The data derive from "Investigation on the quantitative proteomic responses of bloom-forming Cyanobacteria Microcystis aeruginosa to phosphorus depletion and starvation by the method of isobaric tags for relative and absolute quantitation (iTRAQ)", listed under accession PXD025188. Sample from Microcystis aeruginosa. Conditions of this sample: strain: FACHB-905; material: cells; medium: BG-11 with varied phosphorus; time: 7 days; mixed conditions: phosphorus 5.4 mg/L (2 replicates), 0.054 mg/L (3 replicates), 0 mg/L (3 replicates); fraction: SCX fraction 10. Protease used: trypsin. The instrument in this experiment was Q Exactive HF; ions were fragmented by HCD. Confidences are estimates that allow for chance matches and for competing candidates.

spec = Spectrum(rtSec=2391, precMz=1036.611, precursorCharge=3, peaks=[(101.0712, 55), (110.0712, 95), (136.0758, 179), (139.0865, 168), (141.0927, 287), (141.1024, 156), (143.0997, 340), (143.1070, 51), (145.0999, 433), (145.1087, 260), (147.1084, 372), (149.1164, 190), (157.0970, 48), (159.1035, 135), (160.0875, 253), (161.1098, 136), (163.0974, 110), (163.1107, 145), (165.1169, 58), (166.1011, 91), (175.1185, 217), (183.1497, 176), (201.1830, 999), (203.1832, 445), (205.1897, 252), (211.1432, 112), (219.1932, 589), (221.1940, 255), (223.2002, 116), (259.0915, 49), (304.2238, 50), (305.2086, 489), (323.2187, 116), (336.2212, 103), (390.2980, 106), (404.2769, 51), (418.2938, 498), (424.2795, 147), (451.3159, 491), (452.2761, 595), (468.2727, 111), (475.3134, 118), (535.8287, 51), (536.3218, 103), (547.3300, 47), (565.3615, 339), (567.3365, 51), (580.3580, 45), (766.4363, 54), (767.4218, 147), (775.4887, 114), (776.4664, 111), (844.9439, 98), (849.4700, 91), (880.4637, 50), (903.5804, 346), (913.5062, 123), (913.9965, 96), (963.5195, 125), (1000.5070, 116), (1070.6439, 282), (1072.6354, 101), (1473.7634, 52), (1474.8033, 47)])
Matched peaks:
y1 +K[iTRAQ8plex]: 451.3159
y4 +PLN: 775.4887
y7 +PPT: 1070.6439
y7(2+): 535.8287
b1 +[iTRAQ8plex]-F: 452.2761
b2 +I: 565.3615
b4 +PN: 776.4664
b10(2+): 913.5062
a1: 424.2795
tag ion: 305.2086
Matches:
1. [iTRAQ8plex]-FIPNPFEK[iTRAQ8plex]DEVIPPTPLNK[iTRAQ8plex]	high, 90%
Mods: an iTRAQ 8-plex tag on the N-terminus, an iTRAQ 8-plex tag on K8 and an iTRAQ 8-plex tag on K19 | Elemental formula: C125[13C]21H231N32[15N]3O38 | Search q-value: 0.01 | Precursor neutral mass: 3106.811 Da